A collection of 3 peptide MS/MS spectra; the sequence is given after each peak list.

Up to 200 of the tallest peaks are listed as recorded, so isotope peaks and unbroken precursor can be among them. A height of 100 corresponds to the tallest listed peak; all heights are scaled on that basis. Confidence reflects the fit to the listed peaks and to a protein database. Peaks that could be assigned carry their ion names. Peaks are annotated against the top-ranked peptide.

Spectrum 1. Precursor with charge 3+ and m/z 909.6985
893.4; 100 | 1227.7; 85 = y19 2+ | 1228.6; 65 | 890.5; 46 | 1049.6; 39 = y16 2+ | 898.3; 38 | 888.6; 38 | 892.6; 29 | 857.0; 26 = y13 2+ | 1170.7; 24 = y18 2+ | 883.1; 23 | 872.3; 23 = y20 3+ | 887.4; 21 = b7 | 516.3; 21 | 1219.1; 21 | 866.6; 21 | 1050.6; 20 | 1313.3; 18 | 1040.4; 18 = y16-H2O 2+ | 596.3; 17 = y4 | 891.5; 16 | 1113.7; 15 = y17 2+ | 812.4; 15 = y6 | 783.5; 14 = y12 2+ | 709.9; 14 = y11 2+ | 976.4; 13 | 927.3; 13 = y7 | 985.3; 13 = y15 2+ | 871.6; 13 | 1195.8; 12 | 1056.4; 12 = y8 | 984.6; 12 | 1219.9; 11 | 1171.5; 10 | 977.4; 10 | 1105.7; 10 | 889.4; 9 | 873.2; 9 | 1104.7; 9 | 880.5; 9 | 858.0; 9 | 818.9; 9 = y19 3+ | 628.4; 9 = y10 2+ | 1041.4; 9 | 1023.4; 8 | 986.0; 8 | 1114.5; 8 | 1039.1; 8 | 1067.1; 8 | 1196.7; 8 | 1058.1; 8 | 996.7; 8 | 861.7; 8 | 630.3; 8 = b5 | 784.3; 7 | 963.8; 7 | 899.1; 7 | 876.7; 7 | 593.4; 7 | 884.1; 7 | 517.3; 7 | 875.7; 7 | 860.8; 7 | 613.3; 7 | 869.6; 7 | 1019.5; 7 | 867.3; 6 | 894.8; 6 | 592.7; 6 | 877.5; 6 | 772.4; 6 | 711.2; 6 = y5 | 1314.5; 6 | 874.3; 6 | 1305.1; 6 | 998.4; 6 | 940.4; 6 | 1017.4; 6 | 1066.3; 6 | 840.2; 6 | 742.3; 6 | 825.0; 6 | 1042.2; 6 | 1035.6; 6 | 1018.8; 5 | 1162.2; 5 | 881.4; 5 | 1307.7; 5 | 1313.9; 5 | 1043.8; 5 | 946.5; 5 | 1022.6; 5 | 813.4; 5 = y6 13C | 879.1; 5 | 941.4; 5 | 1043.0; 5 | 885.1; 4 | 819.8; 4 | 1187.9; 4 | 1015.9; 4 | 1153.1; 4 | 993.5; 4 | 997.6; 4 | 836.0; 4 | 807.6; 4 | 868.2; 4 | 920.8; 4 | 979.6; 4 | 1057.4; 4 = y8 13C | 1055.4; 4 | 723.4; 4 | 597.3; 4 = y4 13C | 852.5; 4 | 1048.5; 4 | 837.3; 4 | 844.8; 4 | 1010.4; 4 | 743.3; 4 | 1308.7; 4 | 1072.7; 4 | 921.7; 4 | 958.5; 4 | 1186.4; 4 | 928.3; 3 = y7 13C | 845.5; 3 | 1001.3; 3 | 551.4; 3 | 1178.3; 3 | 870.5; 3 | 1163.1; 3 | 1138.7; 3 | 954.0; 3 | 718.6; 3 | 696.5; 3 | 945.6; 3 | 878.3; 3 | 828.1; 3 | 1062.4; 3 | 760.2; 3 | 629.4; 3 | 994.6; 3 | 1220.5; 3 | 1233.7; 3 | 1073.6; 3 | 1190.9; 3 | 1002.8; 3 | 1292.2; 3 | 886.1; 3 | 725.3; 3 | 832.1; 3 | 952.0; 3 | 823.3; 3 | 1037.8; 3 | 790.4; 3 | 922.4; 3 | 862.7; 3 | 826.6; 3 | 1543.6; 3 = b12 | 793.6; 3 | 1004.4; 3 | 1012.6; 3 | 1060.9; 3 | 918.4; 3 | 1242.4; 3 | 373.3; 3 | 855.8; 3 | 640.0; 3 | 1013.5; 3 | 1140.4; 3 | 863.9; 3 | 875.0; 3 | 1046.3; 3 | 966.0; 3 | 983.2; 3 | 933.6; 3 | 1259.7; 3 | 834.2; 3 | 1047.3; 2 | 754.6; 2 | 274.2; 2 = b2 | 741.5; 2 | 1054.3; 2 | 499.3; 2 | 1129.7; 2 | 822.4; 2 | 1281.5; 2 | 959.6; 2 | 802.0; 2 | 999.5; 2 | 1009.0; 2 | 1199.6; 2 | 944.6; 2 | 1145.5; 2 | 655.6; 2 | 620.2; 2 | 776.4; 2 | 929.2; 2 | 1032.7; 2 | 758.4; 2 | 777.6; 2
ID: LC[Carbamidomethyl]NNQEQQFM[Oxidation]YAKEDTDC[Carbamidomethyl]C[Carbamidomethyl]TR - secure
Molecular formula: C108H167N33O42S4; Precursor mass error: -3.4 ppm; Bonds covered: 17 of 20; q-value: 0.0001; Neutral mass: 2726.074 Da

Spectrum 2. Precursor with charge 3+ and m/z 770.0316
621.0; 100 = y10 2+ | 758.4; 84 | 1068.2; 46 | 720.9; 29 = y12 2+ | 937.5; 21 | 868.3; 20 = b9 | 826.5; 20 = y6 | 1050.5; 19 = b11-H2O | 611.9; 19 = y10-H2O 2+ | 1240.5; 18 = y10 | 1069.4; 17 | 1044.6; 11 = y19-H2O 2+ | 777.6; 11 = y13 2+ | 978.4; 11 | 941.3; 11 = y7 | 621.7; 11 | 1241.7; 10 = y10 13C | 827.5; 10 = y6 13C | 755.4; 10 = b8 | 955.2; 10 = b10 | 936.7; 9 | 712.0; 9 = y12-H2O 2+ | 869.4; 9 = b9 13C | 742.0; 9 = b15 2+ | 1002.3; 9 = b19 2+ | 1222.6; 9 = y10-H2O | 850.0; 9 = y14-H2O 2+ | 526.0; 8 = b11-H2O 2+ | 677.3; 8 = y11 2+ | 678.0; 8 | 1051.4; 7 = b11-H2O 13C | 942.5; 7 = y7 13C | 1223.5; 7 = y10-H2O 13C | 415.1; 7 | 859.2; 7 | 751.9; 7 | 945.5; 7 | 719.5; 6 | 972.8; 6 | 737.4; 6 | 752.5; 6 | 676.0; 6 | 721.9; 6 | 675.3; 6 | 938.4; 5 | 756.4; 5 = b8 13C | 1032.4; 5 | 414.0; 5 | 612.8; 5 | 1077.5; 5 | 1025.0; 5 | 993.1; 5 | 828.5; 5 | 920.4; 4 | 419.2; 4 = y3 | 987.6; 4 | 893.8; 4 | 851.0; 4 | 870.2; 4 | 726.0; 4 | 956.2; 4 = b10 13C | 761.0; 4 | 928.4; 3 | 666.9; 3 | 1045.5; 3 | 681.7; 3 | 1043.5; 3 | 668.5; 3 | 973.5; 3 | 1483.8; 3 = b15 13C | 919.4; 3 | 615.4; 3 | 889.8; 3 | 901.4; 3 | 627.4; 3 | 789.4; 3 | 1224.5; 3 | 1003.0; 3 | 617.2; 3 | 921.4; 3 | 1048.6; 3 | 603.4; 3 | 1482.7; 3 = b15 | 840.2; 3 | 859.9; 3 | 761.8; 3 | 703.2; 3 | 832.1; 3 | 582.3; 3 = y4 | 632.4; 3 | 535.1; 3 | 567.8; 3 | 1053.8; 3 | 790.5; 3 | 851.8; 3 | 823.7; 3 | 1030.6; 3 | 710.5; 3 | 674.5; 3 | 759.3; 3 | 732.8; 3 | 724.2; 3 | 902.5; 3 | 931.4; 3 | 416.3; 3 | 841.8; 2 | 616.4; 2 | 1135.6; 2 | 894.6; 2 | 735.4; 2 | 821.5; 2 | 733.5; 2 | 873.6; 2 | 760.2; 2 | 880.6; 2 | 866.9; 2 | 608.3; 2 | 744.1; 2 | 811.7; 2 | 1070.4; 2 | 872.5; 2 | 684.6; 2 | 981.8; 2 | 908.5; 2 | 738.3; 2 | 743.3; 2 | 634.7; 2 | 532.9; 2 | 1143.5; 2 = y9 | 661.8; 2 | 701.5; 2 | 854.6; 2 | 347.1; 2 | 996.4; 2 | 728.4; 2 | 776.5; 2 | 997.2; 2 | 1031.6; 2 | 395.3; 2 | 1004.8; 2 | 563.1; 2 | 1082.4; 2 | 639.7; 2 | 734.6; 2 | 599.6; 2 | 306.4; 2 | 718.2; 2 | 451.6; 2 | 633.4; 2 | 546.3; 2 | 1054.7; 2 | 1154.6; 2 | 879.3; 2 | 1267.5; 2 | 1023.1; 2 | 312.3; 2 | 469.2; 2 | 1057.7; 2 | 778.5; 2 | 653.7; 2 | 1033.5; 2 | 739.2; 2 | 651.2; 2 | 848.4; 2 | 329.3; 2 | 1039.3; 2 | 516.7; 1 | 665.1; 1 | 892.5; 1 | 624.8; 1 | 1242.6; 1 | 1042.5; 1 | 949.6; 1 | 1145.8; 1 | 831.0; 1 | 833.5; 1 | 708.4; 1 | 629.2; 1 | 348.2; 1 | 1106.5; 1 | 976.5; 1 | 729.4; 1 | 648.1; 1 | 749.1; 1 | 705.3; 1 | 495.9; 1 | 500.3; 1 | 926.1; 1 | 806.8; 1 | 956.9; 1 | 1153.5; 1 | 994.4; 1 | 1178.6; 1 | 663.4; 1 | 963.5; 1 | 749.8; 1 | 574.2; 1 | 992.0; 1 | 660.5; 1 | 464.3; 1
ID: SDGSASSYISLPTTDPFYLMR - secure
Molecular formula: C102H154N24O35S; Precursor mass error: +0.0 ppm; Bonds covered: 10 of 20; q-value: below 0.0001; Neutral mass: 2307.073 Da

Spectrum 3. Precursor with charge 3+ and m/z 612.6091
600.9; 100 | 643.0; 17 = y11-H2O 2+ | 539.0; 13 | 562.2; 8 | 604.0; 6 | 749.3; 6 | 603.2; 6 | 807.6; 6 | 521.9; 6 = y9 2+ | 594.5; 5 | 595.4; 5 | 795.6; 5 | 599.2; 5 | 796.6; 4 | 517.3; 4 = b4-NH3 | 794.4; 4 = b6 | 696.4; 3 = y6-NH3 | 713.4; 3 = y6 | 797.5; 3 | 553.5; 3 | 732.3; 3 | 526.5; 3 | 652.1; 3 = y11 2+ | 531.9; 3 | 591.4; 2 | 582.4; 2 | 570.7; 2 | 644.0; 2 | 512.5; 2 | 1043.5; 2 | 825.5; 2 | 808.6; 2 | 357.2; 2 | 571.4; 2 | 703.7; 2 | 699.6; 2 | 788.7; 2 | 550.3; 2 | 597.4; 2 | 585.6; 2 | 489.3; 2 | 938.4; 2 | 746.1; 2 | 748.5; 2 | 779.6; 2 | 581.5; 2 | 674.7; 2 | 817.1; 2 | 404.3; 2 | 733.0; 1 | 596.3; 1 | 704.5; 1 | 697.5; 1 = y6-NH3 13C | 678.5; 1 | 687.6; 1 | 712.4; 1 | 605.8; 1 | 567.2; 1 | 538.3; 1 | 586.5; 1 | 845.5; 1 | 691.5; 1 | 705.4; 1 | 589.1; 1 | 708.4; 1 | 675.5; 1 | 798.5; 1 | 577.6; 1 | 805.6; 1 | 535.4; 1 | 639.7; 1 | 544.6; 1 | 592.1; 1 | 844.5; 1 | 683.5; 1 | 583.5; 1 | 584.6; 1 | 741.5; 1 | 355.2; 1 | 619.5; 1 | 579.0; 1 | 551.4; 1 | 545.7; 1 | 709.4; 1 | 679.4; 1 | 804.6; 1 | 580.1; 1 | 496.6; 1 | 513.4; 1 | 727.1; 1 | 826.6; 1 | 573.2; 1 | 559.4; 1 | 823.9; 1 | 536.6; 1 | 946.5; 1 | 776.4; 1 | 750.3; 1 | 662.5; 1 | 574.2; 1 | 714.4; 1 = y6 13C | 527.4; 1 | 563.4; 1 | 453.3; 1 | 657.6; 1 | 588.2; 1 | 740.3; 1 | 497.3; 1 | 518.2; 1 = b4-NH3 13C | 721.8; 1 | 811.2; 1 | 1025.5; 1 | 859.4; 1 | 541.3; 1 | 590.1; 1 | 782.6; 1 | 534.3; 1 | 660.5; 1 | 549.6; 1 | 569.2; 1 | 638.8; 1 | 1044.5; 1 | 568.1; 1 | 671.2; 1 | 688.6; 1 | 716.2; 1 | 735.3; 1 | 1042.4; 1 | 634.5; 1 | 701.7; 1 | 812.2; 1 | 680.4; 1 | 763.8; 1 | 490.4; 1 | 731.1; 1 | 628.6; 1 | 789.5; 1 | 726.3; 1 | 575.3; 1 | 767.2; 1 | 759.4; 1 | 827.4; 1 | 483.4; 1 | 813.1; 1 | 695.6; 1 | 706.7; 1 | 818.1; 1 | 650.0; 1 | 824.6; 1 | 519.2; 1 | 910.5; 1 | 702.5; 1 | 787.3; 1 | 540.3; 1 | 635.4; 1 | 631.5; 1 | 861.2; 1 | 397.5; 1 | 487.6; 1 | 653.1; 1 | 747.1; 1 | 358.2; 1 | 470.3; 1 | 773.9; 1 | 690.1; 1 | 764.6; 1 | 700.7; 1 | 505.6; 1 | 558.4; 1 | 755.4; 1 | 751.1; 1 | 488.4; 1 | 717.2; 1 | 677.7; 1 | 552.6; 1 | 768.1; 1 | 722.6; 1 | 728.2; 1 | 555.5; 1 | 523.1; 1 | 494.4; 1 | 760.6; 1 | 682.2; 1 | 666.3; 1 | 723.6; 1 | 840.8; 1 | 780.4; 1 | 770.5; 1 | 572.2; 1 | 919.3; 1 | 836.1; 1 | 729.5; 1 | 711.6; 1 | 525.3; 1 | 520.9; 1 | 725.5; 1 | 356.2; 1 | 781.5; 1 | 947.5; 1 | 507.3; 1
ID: QYEIPYPTMYSSDNK - secure
Molecular formula: C82H118N18O28S; Precursor mass error: -1.6 ppm; Bonds covered: 3 of 14; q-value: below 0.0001; Neutral mass: 1834.805 Da

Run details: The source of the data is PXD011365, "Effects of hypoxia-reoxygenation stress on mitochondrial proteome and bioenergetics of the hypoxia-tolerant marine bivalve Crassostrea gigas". Sample origin: Magallana gigas. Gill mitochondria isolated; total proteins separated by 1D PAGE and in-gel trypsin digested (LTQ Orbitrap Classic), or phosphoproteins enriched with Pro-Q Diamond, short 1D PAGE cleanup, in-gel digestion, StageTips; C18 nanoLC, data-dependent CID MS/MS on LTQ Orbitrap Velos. The enzyme used for digestion was trypsin. Fragment masses are of low resolution, good to about 0.5 m/z.